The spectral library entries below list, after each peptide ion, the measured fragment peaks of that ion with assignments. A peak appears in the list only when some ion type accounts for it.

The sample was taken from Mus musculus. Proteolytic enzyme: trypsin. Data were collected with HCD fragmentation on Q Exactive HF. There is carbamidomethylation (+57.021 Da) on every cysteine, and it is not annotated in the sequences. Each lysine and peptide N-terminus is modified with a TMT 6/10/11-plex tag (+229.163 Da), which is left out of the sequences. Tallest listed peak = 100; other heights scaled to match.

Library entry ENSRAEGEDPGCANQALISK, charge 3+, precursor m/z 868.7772
133.043 3 immonium C(cam)
155.081 3 PG internal
169.060 3 EG-18 internal
172.108 4 QA-28 internal
186.088 2 AN internal
187.071 2 EG internal
200.103 5 QA internal
230.170 72 whole tag
243.109 7 NQ internal
313.186 2 QAL internal
314.145 12 ANQ internal
315.112 11 PGC internal
331.217 4 a1
358.698 5 b4^2
359.212 11 b1
376.275 37 y1
386.148 8 PGCA internal
463.307 83 y2
473.253 4 b2
500.192 9 PGCAN internal
551.769 15 b8^2
558.381 3 y3-18
560.284 8 b3
576.392 51 y3
600.278 5 b9-18^2
609.283 100 b9^2
628.250 9 PGCANQ internal
657.811 2 b10^2
689.476 44 y4
699.361 9 b4-17
716.391 3 b4
760.512 31 y5
766.337 4 b12^2
770.400 9 b5-17
801.853 3 b13^2
858.874 3 b14^2
888.476 3 a6
888.573 3 y6
899.440 11 b6-17
916.469 4 b6
922.907 5 b15^2
1002.616 4 y7
1073.648 2 y8
1085.500 3 b8-17
1102.528 4 b8
1200.532 12 b9-17
1217.559 57 b9
1387.748 3 y11
1388.763 4 y11 isotope
Match confidence: 99%

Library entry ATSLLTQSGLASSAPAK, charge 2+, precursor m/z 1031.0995
230.170 82 whole tag
273.212 8 a1
301.207 25 b1
376.276 37 y1
402.255 21 b2
447.316 5 y2
489.287 44 b3
544.366 100 y3
574.375 19 a4
602.371 46 b4
615.402 8 y4
687.459 5 a5
715.454 35 b5
789.467 10 y6
816.502 6 b6
860.504 7 y7
Match confidence: 99%